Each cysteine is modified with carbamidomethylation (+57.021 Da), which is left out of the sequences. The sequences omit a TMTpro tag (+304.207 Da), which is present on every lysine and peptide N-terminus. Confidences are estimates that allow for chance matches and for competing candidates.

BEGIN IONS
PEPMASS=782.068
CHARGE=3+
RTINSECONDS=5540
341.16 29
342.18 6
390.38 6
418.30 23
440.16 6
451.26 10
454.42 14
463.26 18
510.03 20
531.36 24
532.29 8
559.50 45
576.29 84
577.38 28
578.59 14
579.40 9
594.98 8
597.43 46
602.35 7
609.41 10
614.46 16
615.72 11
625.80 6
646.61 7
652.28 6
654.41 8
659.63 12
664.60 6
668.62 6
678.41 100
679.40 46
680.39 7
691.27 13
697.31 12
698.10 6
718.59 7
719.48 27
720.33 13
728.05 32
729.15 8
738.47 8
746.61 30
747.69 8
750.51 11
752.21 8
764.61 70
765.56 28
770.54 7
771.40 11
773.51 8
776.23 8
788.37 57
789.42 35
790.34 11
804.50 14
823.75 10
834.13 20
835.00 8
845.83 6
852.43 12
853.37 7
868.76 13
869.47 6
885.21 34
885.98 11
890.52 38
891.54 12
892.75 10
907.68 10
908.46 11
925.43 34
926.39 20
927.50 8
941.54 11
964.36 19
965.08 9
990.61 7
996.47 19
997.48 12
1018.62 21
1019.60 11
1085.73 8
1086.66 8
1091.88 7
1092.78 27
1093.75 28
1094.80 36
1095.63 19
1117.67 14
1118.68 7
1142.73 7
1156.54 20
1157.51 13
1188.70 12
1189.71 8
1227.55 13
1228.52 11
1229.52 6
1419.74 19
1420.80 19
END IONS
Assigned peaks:
  390.38 a1
  418.30 b1
  463.26 y3 or y7^2
  531.36 b2
  532.29 b2 M+1
  559.50 b7^2
  576.29 y4
  577.38 y4 M+1
  594.98 b8^2
  614.46 y10^2
  678.41 b3
  679.40 b3 M+1
  691.27 y5
  728.05 y12^2
  788.37 y6
  789.42 y6 M+1
  834.13 y14^2
  885.21 b13^2
  890.52 b5
  891.54 b5 M+1
  907.68 y15^2
  925.43 y7
  926.39 y7 M+1
  941.54 b14^2
  990.61 a6
  996.47 y8
  997.48 y8 M+1
  1018.62 b6
  1019.60 b6 M+1
  1085.73 b16^2
  1117.67 b7
  1118.68 b7 M+1
  1156.54 y9
  1157.51 y9 M+1
  1188.70 b8
  1189.71 b8 M+1
  1227.55 y10
  1228.52 y10 M+1
  1419.74 b10
  1420.80 b10 M+1
Interpretation: ILFPDQVACAHPDICQR, 0.99
Calculated monoisotopic mass: 2343.1788 Da
Explained intensity: 54%
Bond coverage: 14 of 16
Species: Rattus norvegicus
Precursor neutral mass: 2343.182 Da
Order taken from the database: P4-D5, C15-Q16

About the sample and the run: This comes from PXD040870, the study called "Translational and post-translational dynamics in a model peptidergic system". Origin (species): Rattus norvegicus. Experimental condition: strain: Sprague Dawley; material: supraoptic nucleus (neuronal cell bodies); group: treatments mixed within TMT plex: control and 48 h water deprivation; fraction: 12. Digested with trypsin. These are CID spectra acquired on Orbitrap Fusion Lumos. Fragment m/z values are accurate only to about 0.5.